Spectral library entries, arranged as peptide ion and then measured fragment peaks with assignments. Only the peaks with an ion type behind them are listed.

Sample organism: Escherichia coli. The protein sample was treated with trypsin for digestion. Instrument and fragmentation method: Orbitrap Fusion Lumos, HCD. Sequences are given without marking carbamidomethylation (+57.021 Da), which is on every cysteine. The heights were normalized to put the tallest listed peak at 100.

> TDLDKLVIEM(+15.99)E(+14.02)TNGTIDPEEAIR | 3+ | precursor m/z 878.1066
872.4340 | 100 = precursor-NH3+++
714.3786 | 91 = y6
898.5240 | 80 = b8
829.4050 | 68 = y7
942.4883 | 56 = y8
785.4401 | 53 = b7
872.1017 | 48 = precursor-H2O+++
1100.5571 | 36 = y10
185.1650 | 33 = int. LV-CO
213.1599 | 31 = int. LV
175.1191 | 25 = y1
1214.5997 | 22 = y11
686.3720 | 20 = b6
1043.5366 | 16 = y9
357.6927 | 16 = y6++
924.4376 | 15 = y16++
1315.6504 | 15 = y12
867.8933 | 14 = y15++
1027.5682 | 13 = b9
1174.6041 | 12 = b10
359.2403 | 11 = y3
217.0820 | 11 = b2
959.9708 | 10 = b17++
573.2876 | 10 = b5
1317.6548 | 9 = b11
1082.5511 | 9 = y10-H2O
1197.5820 | 9 = y11-NH3
P(correct): 90%

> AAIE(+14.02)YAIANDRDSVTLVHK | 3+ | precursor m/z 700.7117
851.9542 | 100 = y15++ isotope
851.4529 | 84 = y15++
922.9825 | 72 = y16++
769.9213 | 49 = y14++
677.8600 | 26 = y12++
734.4033 | 23 = y13++
653.3525 | 22 = y17+++
980.0259 | 22 = y17++ isotope
256.1665 | 20 = b3
979.5242 | 17 = y17++
399.2254 | 13 = b4
642.3420 | 11 = y11++
284.1727 | 11 = y2
229.1555 | 8 = int. IE(+14.02)-CO
257.1504 | 8 = int. IE(+14.02)
562.2894 | 5 = b5
266.1620 | 5 = y2-H2O
695.0398 | 5 = precursor-NH3+++
633.3271 | 5 = b6
615.6575 | 4 = y16+++
842.9465 | 4 = y15-NH3++
383.2421 | 4 = y3
669.3490 | 3 = y12-NH3++
371.2303 | 3 = a4
817.4495 | 2 = b8
534.2936 | 2 = a5
760.9164 | 2 = y14-H2O++
228.1715 | 2 = a3
585.3171 | 2 = y10++
694.7082 | 2 = precursor-H2O+++
P(correct): 90%